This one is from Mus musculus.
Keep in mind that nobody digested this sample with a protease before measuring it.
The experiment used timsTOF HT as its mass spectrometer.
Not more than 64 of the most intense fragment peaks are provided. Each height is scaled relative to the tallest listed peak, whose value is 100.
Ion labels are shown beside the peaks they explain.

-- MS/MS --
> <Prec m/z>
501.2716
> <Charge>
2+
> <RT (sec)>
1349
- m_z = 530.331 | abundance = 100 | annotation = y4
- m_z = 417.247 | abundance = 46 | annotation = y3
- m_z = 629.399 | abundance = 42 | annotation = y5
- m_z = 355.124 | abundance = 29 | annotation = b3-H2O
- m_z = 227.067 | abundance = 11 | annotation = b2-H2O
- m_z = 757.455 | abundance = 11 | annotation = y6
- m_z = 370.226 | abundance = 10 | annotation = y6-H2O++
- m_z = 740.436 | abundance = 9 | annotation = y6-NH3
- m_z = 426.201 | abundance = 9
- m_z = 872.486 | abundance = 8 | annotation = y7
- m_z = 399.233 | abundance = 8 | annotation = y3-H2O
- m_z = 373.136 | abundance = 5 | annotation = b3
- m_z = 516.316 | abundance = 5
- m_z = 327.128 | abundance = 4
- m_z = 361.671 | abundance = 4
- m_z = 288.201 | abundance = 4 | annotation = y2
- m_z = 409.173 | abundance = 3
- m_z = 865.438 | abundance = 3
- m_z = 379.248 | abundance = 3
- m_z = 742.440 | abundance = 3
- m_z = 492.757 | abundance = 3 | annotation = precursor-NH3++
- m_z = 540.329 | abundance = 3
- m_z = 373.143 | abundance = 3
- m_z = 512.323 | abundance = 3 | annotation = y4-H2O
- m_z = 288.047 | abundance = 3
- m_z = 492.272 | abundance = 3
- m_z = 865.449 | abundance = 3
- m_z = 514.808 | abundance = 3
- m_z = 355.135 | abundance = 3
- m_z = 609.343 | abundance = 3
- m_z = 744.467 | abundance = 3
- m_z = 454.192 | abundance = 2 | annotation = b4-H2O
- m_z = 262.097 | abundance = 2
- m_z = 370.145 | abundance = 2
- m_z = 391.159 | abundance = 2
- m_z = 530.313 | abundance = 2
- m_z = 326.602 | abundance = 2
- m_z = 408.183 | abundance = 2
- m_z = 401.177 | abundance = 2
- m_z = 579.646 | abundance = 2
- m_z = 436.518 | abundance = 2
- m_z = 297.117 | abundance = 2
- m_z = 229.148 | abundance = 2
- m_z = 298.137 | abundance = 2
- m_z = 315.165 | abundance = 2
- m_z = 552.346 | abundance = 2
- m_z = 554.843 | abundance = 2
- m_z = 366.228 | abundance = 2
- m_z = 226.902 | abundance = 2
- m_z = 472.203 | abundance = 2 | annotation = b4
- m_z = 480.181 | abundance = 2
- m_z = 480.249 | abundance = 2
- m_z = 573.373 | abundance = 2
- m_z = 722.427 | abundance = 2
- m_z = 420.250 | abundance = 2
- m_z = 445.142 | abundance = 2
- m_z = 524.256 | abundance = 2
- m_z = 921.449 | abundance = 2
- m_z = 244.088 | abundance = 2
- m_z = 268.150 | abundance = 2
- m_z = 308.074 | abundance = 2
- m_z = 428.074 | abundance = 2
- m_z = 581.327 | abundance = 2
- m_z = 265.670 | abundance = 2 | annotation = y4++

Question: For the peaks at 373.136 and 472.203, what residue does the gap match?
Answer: They sit 99.067 apart, and that matches valine (V) (residue mass 99.068).

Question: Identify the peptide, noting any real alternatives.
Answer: EDQVLERL (strong, 90%)

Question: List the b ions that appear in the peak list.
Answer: b3 and b4.

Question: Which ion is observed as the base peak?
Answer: m/z 530.331 corresponds to y4, i.e. the last 4 residues (LERL), charge 1+.

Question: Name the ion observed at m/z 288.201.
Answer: The peak at m/z 288.201 is assigned to y2, which represents the last 2 residues (RL), charge 1+.

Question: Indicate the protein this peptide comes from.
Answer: Nestin (Nes, Q6P5H2), residues 713 to 720.